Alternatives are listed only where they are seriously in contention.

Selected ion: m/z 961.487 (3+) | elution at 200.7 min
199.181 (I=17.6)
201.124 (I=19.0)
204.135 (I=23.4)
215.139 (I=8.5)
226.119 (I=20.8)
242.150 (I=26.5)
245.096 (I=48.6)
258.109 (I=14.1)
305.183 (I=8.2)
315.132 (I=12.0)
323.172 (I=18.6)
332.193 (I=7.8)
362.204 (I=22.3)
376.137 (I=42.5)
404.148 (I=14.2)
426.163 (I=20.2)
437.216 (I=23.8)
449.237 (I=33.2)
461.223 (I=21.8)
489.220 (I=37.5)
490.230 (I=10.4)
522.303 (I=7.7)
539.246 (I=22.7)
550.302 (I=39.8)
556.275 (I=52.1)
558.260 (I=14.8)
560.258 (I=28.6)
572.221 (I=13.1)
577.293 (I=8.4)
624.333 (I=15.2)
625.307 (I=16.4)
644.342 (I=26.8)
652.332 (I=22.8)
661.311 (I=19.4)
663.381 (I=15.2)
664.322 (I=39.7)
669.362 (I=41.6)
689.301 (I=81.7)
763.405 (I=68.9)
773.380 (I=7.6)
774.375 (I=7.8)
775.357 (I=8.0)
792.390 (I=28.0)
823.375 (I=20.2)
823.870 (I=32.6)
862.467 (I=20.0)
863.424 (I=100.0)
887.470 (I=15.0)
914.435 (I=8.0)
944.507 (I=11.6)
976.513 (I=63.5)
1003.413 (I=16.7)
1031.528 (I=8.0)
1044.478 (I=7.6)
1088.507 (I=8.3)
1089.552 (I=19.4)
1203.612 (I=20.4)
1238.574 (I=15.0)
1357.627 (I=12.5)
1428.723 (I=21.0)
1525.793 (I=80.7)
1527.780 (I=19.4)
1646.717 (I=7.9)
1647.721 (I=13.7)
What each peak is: y2 +GK 204.135; y3 +T 305.183; y4 +G 362.204; y5 +S 449.237; y6 +Q 577.293; y7 +S 664.322; y8 +Q 792.390; y9 +A 863.424; y10 +I 976.513; y12 +NL 1203.612; y14 +PQ 1428.723; y15 +P 1525.793; y15++ 763.405; b2 +IQ 242.150; b5 +ENA 556.275; b6 +L 669.362; b9 +PMM(+15.99) 1044.478; b12 +LAE 1357.627; y6-NH3 560.258; y8-H2O 774.375; y8-NH3 775.357; b5-NH3 539.246; b6-NH3 652.332; internal PQ 226.119; internal QE 258.109; internal ENA 315.132; internal PPQ 323.172; internal PMM(+15.99) 376.137; internal PPQN 437.216; internal LPMM(+15.99) 489.220; internal PPQNL 550.302; internal PPQNLI 663.381; internal PMM(+15.99)LAE 689.301
Rank 1: IQENALPMM(+15.99)LAEPPQNLIAQSQSGTGK (0.55) or IQENALPM(+15.99)MLAEPPQNLIAQSQSGTGK (0.45)
The site of the modification is ambiguous.

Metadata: Taxon: Homo sapiens. Sample conditions: material: cell line; strain: CAOV3. The digesting enzyme was trypsin. Ions fragmented via HCD.